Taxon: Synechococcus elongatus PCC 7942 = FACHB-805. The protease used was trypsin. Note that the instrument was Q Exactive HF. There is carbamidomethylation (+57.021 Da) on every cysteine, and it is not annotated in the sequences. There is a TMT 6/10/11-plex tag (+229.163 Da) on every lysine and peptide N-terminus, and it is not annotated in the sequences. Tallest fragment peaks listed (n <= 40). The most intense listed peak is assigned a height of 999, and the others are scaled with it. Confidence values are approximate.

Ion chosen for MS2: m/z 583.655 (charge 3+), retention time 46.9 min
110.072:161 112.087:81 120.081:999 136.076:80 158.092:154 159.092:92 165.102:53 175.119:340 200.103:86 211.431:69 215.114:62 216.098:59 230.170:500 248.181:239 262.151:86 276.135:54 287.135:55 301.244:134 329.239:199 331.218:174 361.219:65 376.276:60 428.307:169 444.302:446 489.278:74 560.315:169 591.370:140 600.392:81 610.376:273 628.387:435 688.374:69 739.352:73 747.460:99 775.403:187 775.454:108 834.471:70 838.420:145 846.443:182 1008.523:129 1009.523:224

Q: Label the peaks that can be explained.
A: immonium F 120.081, intact tag 230.170, b2 444.302, b4 628.387, y1 175.119, b4-H2O 610.376, y7 775.403, y8 846.443, b1 331.218, y5 560.315, y1-NH3 158.092, b5 775.454, a5 747.460, internal QA 200.103, y2 262.151, a4 600.392, immonium R-NH3 112.087, y4 489.278, y6 688.374, y3 361.219, internal SQ 216.098, internal QAS 287.135, internal FQ 276.135

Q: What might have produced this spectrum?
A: TLPSFQASQAQVSR, 0.99

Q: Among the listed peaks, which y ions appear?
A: y1, y2, y3, y4, y5, y6, y7 and y8.

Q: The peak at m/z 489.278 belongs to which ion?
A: m/z 489.278 is assigned as y4, that is, the last 4 residues (QVSR), charge 1+.

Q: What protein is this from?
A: Pyruvate dehydrogenase E1 component subunit alpha (pdhA, Q31LU5), residues 6 to 19.

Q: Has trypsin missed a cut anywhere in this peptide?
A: It has none.